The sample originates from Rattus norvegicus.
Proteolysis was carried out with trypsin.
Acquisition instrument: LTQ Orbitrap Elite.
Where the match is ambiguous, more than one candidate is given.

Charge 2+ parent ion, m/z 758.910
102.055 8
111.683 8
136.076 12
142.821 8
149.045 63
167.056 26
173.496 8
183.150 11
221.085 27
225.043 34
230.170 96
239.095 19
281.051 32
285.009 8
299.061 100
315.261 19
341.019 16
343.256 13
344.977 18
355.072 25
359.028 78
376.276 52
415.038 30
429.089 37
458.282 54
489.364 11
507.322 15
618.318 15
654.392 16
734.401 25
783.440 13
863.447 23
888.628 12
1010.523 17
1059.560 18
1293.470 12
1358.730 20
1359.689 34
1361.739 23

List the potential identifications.
(+229.16)-LDFEEFMK(+229.16)
ID confidence: 99%

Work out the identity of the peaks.
immonium E	102.055
a1	315.261
b1	343.256
y1	376.276
b2	458.282
y2	507.322
y3	654.392
b4	734.401
y4	783.440
b5	863.447
b6	1010.523
y6	1059.560